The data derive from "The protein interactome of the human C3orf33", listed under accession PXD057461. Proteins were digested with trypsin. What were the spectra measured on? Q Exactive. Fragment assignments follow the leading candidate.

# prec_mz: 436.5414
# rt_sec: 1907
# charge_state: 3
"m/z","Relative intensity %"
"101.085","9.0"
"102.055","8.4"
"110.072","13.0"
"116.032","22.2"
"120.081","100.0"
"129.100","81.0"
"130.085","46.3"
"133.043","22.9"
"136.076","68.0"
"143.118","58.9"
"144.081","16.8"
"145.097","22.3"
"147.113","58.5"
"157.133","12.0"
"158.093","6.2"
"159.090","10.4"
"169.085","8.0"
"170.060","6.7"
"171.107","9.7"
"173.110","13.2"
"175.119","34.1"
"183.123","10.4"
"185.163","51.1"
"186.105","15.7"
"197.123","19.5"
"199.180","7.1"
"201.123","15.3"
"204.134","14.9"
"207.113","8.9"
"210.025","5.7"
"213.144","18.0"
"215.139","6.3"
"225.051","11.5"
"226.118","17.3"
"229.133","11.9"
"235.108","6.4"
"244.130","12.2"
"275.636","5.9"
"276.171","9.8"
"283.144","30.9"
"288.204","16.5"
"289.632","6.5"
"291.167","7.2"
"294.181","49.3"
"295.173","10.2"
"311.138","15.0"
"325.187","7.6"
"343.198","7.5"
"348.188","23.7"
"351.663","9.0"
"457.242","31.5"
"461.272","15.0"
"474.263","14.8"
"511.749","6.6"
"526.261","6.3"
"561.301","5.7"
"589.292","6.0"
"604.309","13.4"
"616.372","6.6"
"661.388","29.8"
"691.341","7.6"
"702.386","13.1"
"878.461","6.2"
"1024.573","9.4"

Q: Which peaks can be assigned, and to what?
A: 147.113 [y1 +K], 294.181 [y2 +F], 604.309 [y4 +FY], 691.341 [y5 +S], 244.130 [b2 +DK], 343.198 [b3 +V], 457.242 [b4 +N], 130.085 [y1-NH3], 276.171 [y2-H2O], 226.118 [b2-H2O], 325.187 [b3-H2O], 120.081 [imm. F], 133.043 [imm. C(cam)], 136.076 [imm. Y]

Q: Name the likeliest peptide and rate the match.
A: DKVNC[+57.0215]SFYFK
Est. probability: 0.99

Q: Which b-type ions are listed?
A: b2, b3 and b4.

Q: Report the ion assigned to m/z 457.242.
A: Ion b4 is the peak at m/z 457.242: the first 4 residues (DKVN), charge 1+.

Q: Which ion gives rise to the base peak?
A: m/z 120.081 is due to imm. F, that is, the immonium ion of phenylalanine.

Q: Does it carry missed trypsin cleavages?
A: Uncut after K2; total 1.